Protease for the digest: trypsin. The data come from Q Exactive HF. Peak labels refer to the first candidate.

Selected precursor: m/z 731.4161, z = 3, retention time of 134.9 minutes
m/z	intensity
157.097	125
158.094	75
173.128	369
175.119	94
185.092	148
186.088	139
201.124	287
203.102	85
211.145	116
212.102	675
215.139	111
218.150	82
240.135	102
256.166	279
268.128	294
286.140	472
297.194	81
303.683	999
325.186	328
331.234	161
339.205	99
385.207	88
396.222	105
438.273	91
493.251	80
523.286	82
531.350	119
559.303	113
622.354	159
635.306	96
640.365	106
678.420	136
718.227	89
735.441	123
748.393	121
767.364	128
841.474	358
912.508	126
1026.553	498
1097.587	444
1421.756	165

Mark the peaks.
212.102: int. PN, 1026.553: y9, 286.140: b3-18, 1097.587: y10, 841.474: y7, 325.186: int. IPN, 201.124: y2-17, 256.166: int. VGV, 1421.756: y13, 331.234: y3, 185.092: b2-18, 186.088: int. AN, 678.420: y6, 912.508: y8, 157.097: int. VG, 531.350: y5, 559.303: b6, 640.365: b7-18, 396.222: int. PNIA, 385.207: b4-18, 203.102: b2, 218.150: y2

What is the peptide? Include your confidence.
- TTTVGVVIPNIANAYFSILAK	0.99

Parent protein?
Catabolite control protein A (ccpA, O07329), residues 64 to 84.

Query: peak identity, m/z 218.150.
The signal at m/z 218.150 corresponds to y2, namely the last 2 residues (AK), charge 1+.

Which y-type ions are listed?
y2, y3, y5, y6, y7, y8, y9, y10 and y13.